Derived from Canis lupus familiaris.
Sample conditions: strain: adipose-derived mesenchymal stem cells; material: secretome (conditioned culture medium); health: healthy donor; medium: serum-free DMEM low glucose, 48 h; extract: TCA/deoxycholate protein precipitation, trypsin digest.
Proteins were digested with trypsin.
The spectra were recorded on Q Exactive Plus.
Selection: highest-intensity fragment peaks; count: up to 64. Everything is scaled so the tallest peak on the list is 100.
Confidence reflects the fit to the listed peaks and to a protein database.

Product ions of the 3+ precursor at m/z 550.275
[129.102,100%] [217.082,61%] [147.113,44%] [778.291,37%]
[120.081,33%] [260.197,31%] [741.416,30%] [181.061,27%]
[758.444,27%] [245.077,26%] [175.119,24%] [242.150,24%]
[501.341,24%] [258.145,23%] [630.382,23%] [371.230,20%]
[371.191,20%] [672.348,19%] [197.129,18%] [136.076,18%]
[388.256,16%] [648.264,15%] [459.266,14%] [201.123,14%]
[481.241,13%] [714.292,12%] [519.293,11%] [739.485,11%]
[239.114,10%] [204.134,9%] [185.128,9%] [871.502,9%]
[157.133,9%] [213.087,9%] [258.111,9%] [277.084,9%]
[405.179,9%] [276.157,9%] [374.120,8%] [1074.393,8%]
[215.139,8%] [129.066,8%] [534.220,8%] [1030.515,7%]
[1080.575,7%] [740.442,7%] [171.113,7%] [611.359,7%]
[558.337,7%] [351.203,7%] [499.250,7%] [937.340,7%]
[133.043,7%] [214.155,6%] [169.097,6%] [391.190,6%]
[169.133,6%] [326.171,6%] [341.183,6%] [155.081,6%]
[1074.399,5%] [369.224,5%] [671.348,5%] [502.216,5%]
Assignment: DEEKM[+15.9949]EIQEIQLK
Posterior probability: 50%
Could also be: DEEKM[+15.9949]ELQEIQLK, 50%
The I/L forms fit the peaks equally well.
Fragment assignments, taking the likeliest candidate: 129.102 -> y(1)-18 | 147.113 -> y(1) | 217.082 -> a(2) | 245.077 -> b(2) | 260.197 -> y(2) | 371.191 -> internal EIQ | 371.230 -> y(3)-17 | 374.120 -> b(3) | 388.256 -> y(3) | 405.179 -> internal EKM[+15.9949] | 499.250 -> internal QEIQ | 501.341 -> y(4) | 502.216 -> b(4) | 534.220 -> internal EEKM[+15.9949] | 630.382 -> y(5) | 714.292 -> b(6)-64 | 741.416 -> y(6)-17 | 758.444 -> y(6) | 778.291 -> b(6)